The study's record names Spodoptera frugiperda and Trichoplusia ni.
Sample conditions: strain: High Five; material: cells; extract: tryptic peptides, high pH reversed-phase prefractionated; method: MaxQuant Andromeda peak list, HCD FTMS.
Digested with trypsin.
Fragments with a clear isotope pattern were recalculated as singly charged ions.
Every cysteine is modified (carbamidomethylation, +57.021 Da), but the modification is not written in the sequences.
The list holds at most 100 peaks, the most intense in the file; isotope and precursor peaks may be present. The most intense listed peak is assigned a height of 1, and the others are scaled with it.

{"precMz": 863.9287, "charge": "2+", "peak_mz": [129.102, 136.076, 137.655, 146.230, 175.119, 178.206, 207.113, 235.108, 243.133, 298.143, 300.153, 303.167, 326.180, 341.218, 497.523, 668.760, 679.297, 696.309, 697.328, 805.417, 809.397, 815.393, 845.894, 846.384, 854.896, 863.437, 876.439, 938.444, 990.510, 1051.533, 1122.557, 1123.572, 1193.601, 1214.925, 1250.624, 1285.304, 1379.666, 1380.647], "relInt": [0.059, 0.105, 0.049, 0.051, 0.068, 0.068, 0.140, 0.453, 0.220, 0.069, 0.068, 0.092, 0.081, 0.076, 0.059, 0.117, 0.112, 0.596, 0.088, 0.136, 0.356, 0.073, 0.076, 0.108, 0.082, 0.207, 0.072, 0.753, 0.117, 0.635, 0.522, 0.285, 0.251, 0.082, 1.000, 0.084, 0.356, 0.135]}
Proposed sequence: YALEGAAIELPYTCR, near certain, 99%
Monoisotopic mass: 1725.8396 Da; Bonds covered: 10 of 14; From protein: Nuclear pore membrane glycoprotein 210 (LOC113491631, A0A7E5V897); Position in protein: 1455-1469; Order not shown by the fragments: Y1-A2, P11-C14
Matched peaks:
mz,ion
136.076,imm Y
175.119,y1
207.113,a2
235.108,b2
243.133,internal-LE
300.153,internal-LEG
679.297,y5-NH3
696.309,y5
809.397,y6
938.444,y7
1051.533,y8
1122.557,y9
1193.601,y10
1250.624,y11
1379.666,y12